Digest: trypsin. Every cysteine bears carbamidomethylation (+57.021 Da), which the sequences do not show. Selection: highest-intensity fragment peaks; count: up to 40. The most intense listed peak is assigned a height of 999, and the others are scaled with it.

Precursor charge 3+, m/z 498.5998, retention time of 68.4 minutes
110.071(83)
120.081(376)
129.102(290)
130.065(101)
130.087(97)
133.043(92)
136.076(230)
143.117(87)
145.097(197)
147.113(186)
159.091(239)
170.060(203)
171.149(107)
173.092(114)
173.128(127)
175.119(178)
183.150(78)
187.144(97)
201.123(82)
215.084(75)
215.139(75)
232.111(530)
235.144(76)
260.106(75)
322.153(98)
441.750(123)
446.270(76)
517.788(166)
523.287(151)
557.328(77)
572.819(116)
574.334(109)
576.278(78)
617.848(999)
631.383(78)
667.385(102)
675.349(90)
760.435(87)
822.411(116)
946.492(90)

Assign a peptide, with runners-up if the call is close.
WYVVDAEGKTLGR (90%) or CVSIQYLEAVRR (5%)
More than one peptide fits the precursor and some of the fragments.

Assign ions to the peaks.
136.076 Y immonium, 159.091 W immonium, 175.119 y1, 322.153 a2, 446.270 y4, 523.287 y10(2+), 572.819 y11(2+), 631.383 y6, 760.435 y7, 946.492 y9

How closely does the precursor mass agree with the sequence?
From the calculated m/z, 498.5964, an error of +6.8 ppm follows.

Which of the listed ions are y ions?
y1, y4, y6, y7, y9, y10 and y11.